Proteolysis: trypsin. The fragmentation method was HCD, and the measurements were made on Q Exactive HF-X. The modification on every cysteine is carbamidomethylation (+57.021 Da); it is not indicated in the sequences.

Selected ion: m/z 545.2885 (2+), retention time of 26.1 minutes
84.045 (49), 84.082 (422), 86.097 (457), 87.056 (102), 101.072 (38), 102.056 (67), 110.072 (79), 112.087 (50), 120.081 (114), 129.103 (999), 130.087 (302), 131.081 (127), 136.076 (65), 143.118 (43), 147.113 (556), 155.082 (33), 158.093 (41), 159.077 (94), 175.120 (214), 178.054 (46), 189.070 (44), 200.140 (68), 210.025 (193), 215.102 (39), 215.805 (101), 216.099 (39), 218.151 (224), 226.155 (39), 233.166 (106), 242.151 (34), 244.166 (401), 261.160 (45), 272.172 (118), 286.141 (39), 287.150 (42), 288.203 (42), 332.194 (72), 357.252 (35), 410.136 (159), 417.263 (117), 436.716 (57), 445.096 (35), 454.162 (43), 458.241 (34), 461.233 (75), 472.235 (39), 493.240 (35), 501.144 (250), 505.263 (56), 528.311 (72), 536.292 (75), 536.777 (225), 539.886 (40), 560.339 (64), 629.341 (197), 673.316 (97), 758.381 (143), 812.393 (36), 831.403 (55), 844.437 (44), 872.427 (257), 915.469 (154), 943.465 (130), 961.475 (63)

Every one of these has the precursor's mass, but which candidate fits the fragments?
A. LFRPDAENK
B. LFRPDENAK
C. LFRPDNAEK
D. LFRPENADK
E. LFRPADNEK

Best fit: B
Matching the b and y ions to the spectrum gives 8 for A, 13 for B, 8 for C, 6 for D and 6 for E.

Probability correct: 0.99
Peaks accounted for: [(147.11, "y1+"), (218.15, "y2+"), (332.19, "y3+"), (461.23, "y4+"), (673.32, "y6+"), (261.16, "b2+"), (417.26, "b3+"), (629.34, "b5+"), (758.38, "b6+"), (872.43, "b7+"), (436.72, "b7++"), (943.47, "b8+"), (472.24, "b8++"), (129.10, "y1-H2O+"), (130.09, "y1-NH3+"), (200.14, "y2-H2O+"), (812.39, "y7-NH3+"), (233.17, "a2+"), (844.44, "a7+"), (915.47, "a8+"), (536.78, "prec-NH3++"), (84.05, "imm E-H2O"), (84.08, "imm K-NH3"), (86.10, "imm L/I"), (87.06, "imm N"), (102.06, "imm E"), (112.09, "imm R-NH3"), (120.08, "imm F")]